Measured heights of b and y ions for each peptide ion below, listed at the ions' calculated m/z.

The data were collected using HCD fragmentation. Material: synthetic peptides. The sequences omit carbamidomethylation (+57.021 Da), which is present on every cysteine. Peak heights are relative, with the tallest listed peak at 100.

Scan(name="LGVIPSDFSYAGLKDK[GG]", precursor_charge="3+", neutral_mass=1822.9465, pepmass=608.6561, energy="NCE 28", data=[(171.113, 5, "b2"), (261.156, 7, "y1"), (270.181, 37, "b3"), (337.695, 1, "y5++"), (373.214, 2, "y6++"), (376.183, 4, "y2"), (383.265, 9, "b4"), (454.745, 2, "y7++"), (504.278, 7, "y3"), (617.362, 6, "y4"), (672.825, 1, "y11++"), (674.383, 23, "y5"), (721.352, 100, "y12++"), (745.420, 18, "y6"), (777.894, 18, "y13++"), (782.406, 1, "b15++"), (827.428, 2, "y14++"), (855.938, 6, "y15++"), (908.484, 7, "y7"), (916.477, 4, "b9"), (995.516, 5, "y8"), (1079.541, 3, "b10"), (1142.584, 3, "y9"), (1257.611, 1, "y10"), (1344.643, 2, "y11"), (1441.696, 2, "y12")])

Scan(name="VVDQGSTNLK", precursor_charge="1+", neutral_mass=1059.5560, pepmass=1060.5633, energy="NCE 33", data=[(147.113, 12, "y1"), (199.144, 31, "b2"), (260.197, 20, "y2"), (314.171, 20, "b3"), (374.240, 70, "y3"), (442.230, 16, "b4"), (475.287, 89, "y4"), (499.251, 29, "b5"), (562.320, 61, "y5"), (586.283, 11, "b6"), (619.341, 100, "y6"), (687.331, 14, "b7"), (747.400, 89, "y7"), (801.374, 36, "b8"), (862.427, 87, "y8"), (914.458, 50, "b9"), (961.495, 18, "y9")])

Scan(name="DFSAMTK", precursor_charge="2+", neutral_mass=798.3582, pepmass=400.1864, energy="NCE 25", data=[(147.113, 6, "y1"), (248.160, 15, "y2"), (263.103, 14, "b2"), (342.673, 4, "y6++"), (350.135, 2, "b3"), (379.201, 10, "y3"), (450.238, 16, "y4"), (537.270, 100, "y5"), (684.339, 2, "y6")])

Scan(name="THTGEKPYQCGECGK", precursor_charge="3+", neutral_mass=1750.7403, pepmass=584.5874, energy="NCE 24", data=[(239.114, 42, "b2"), (340.162, 7, "b3"), (364.165, 2, "y3"), (457.722, 2, "b8++"), (521.751, 2, "b9++"), (526.226, 2, "b5"), (549.721, 4, "y9++"), (550.229, 4, "y5"), (613.768, 2, "y10++"), (694.799, 3, "b12++"), (706.800, 21, "y12++"), (710.260, 5, "y6"), (757.324, 100, "y13++"), (803.325, 2, "b14++"), (838.318, 2, "y7"), (1098.434, 4, "y9")])

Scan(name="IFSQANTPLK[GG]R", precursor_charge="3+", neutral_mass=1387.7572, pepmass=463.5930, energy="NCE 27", data=[(175.119, 7, "y1"), (261.160, 18, "b2"), (314.200, 32, "y4++"), (364.724, 4, "y5++"), (417.257, 12, "y2"), (457.264, 3, "y7++"), (476.250, 4, "b4"), (521.294, 3, "y8++"), (530.341, 13, "y3"), (547.287, 8, "b5"), (564.810, 10, "y9++"), (627.394, 100, "y4"), (638.344, 10, "y10++"), (661.330, 6, "b6"), (728.441, 15, "y5"), (762.378, 2, "b7"), (842.484, 13, "y6"), (913.521, 18, "y7")])